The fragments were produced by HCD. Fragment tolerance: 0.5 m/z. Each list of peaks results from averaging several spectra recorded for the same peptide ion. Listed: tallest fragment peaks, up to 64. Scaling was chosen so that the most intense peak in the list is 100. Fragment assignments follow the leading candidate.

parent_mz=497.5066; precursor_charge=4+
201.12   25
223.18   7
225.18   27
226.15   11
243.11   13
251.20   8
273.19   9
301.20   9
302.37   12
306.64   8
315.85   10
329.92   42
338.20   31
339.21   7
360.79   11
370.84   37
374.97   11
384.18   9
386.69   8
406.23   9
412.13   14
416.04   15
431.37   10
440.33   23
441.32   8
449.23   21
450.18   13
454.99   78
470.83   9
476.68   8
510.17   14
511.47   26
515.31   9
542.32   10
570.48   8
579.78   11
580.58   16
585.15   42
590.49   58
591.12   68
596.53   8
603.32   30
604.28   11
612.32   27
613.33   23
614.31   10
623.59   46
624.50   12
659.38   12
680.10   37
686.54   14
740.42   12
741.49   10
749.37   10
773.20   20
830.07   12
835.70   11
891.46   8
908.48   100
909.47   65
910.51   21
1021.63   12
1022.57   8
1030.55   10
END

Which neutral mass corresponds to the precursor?
Neutral mass: 1985.997 Da; formula: (m/z − 1.00728) × 4.

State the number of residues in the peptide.
A total of 16 residues.

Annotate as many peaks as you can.
y7 908.48; y7^2+ 454.99; y7 13C 909.47; y10^2+ 623.59; y5^2+ 370.84; y11^2+ 680.10; y4 603.32; b5-NH3 612.32; y8^2+ 511.47; b2 201.12; y3 440.33; y12^2+ 773.20; y8 1021.63; y13^2+ 830.07; y5 740.42; y4^2+ 302.37; y4 13C 604.28; y9^2+ or b10-H2O^2+ 579.78; a3 301.20; y14^3+ 596.53; y3 13C 441.32; y8 13C 1022.57; y7-NH3 891.46

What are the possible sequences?
TVQNWLSHLPAHYHQR (confidence 0.99)

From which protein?
Inner membrane protein YqjA (yqjA, P0AA63), residues 98 to 113.

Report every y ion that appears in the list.
y3, y4, y5, y7, y8, y10, y11, y12, y13 and y14.

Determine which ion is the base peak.
The peak at m/z 908.48 is y7: the last 7 residues (PAHYHQR), charge 1+.